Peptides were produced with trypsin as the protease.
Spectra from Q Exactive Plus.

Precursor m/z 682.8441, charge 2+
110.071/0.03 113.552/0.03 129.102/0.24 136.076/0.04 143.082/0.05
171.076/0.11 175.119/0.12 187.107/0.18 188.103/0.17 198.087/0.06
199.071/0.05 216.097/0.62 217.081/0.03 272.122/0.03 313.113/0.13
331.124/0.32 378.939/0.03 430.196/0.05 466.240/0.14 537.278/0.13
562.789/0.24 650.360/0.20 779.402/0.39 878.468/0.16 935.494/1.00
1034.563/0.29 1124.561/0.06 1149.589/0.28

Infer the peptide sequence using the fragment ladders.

For precursor m/z 682.8441 and charge 2+: neutral mass 1363.674 Da.

y fragments, read from the C-terminus, starting with one water and one proton (19.018):
y1 175.119: +156.101 = R
y3 466.240: +291.121 = a gap that could be Q + Y
y4 537.278: +71.038 = A
y5 650.360: +113.082 = L/I
y6 779.402: +129.042 = E
y7 878.468: +99.066 = V
y8 935.494: +57.026 = G
y9 1034.563: +99.069 = V
y10 1149.589: +115.026 = D
From: last y ion; to: whole peptide (MH+); difference: 215.09 = a gap that could be N + T, or Q + S

From a start of one proton (1.007), the b ions read from the N-terminal end:
b2 216.097: +215.090 = a gap that could be N + T, or Q + S
b3 331.124: +115.027 = D
b4 430.196: +99.072 = V

Sequence with mass gaps: <215.090>DVGVELA<291.121>R. Leu and Ile weigh the same, so both are written L.

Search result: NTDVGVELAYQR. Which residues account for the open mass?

NT weighs 215.091, for the gap of 215.090.
YQ weighs 291.122, for the gap of 291.121.
Calculated mass 1363.673 Da; observed 1363.674 Da.

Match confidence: 99%
Ions assigned:
| m/z | ion |
|---|---|
| 136.076 | Imm-Y |
| 175.119 | y1 |
| 188.103 | a2 |
| 198.087 | b2-H2O |
| 199.071 | b2-NH3 |
| 216.097 | b2 |
| 217.081 | int TD |
| 272.122 | int DVG |
| 313.113 | b3-H2O |
| 331.124 | b3 |
| 430.196 | b4 |
| 466.240 | y3 |
| 537.278 | y4 |
| 650.360 | y5 |
| 779.402 | y6 |
| 878.468 | y7 |
| 935.494 | y8 |
| 1034.563 | y9 |
| 1149.589 | y10 |